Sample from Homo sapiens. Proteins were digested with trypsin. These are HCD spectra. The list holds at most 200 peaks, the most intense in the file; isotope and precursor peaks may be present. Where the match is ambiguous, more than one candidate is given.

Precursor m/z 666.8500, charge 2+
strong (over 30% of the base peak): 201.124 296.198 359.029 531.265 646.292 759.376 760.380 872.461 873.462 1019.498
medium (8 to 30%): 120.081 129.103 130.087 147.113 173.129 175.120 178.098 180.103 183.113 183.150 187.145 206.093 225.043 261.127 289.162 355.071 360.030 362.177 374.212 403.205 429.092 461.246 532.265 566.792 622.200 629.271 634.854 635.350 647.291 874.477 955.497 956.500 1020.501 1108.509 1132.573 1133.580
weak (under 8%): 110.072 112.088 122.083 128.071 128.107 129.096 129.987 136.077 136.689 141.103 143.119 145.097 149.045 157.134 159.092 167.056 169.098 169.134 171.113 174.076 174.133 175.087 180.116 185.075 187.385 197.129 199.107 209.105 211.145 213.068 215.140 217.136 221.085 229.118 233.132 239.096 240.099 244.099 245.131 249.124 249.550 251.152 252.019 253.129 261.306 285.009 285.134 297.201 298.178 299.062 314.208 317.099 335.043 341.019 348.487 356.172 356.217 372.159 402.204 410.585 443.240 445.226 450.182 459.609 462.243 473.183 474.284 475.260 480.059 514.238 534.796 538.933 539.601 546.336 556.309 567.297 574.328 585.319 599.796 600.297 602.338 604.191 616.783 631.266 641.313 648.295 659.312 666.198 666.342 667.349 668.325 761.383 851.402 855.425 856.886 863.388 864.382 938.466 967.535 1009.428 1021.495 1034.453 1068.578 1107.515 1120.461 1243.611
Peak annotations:
y1 +R	175.120
y2 +N	289.162
y3 +N	403.205
y4 +Q	531.265
y5 +D	646.292
y6 +L	759.376
y7 +L	872.461
y8 +M[Oxidation]	1019.498
y9 +L	1132.573
y9²⁺	566.792
b2 +VT	201.124
b3 +L	314.208
b4 +M[Oxidation]	461.246
b5 +L	574.328
y4-NH3	514.238
y5-NH3	629.271
y8-CH4SO	955.497
y9-CH4SO	1068.578
y9-CH4SO²⁺	534.796
b2-H2O	183.113
b3-H2O	296.198
a2	173.129
a5	546.336
p-CH4SO²⁺	634.854
int TL-CO	187.145
int TL-H2O	197.129
int TL	215.140
int LD	229.118
int LM[Oxidation]-CO	233.132
int LM[Oxidation]	261.127
int TLM[Oxidation]	362.177
int LM[Oxidation]L	374.212
int TLM[Oxidation]L	475.260
R-NH3 immonium	112.088
a2+i	174.133
b3-H2O+i	297.201
y4+i	532.265
y9²⁺+i	567.297
p-CH4SO²⁺+i	635.350
y5+i	647.291
y5+2i	648.295
y6+i	760.380
y6+2i	761.383
y7+i	873.462
y8-CH4SO+i	956.500
y8+i	1020.501
y9+i	1133.580
Peptide matches:
1) VTLM[Oxidation]LLDQNNR (prob. 99%)
PTMs: oxidation on M4; Mass error: -1.0 ppm; Bond coverage: 9 of 10; Protein match: TNF receptor-associated factor 2 (TRAF2, Q12933); Taxon: Homo sapiens